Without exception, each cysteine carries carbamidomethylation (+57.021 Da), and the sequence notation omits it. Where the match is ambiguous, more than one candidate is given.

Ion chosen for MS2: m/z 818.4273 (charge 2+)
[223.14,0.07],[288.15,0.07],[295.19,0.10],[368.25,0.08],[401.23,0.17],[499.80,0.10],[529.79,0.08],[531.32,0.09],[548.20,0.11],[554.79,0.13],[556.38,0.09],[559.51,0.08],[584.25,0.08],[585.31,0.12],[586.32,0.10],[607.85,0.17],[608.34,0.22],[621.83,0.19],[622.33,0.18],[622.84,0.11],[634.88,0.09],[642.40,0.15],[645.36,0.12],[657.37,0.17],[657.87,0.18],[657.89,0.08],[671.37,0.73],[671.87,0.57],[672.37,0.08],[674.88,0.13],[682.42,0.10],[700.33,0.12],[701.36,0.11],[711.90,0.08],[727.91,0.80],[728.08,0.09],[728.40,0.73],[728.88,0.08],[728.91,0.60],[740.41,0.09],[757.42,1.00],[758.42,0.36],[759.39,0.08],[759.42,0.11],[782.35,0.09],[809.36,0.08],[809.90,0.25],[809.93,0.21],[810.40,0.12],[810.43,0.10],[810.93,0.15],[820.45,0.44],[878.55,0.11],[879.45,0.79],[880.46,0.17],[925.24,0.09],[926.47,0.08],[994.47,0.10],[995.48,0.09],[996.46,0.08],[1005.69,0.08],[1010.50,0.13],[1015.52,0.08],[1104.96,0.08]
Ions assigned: {"y2 +LY": 295.19, "y4 +HV": 531.32, "y5 +N": 645.36, "y6 +H": 782.35, "y7 +P": 879.45, "y8 +D": 994.47, "y11^2 +IKL": 674.88, "b3 +SEA": 288.15, "b4 +I": 401.23, "b6 +KL": 642.40, "b7 +D": 757.42, "b12^2": 671.37, "b13^2 +L": 727.91, "b7-17": 740.41, "precursor-18^2": 809.36, "b7 isotope": 758.42, "y7 isotope": 880.46}
Rank 1: SEAIKLDPHNHVLY
Certainty: 99%
Other candidates: none found
PTMs: none | Molecular formula: C74H114N20O22 | Calculated mass: 1634.8417 Da | Error: -1.0 ppm | Backbone bonds with an ion: 9 of 13 | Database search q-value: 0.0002 | Protein: Stress-induced-phosphoprotein 1 (STIP1, P31948) | Organism: Homo sapiens | Measured neutral mass: 1634.840 Da | Order not fixed by the main ion series: S1-A3, K5-L6, H11-V12

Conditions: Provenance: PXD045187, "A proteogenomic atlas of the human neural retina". The sample was prepared from Homo sapiens. Sample conditions: material: neural retina; clinical group: healthy (no visual impairment). Protease for the digest: chymotrypsin. Mass spectrometer: timsTOF Pro 2. Fragment m/z values are accurate only to about 0.5.